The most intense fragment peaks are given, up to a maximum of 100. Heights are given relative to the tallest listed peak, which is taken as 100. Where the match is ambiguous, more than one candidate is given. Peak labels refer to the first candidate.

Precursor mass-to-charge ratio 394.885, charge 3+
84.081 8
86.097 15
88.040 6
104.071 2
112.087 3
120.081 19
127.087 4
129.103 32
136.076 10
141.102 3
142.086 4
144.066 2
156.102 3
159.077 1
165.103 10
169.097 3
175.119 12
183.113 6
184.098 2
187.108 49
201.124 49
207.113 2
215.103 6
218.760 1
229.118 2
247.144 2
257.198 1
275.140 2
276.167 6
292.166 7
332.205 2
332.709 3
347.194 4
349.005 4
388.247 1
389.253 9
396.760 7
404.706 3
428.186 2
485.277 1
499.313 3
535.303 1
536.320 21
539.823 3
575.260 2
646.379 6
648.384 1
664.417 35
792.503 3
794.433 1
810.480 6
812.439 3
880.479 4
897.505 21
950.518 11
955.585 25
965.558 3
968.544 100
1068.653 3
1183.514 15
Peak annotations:
84.081  imm K-NH3
88.040  a1
112.087  imm R-NH3
120.081  imm F
159.077  int. AS
175.119  y1
187.108  a2
215.103  b2
332.205  y5++
499.313  y4-NH3
646.379  y5-NH3
810.480  y6
880.479  y7-NH3
897.505  y7
968.544  y8
Best candidate: DVASFFGKRR
Probability: 0.99
PTMs: none
Theoretical neutral mass: 1181.6305 Da
Matched intensity: 43%
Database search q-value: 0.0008
Protein: Activity-dependent neuroprotector homeobox protein 2 (ADNP2, Q6IQ32)
Residues: 1086-1095
Organism: Homo sapiens
Precursor neutral mass: 1181.633 Da
Order not fixed by the main ion series: D1-V2, F6-R9
Probably mixed in: DIYKKFLTR (3+), giving b2 229.118, y2 276.167, y3 389.253, y4 536.320, y5 664.417, y8 1068.653

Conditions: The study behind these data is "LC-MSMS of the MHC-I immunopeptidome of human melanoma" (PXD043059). The material is from Homo sapiens. No enzymatic digestion preceded the measurement of these peptides. Note that the instrument was orbitrap.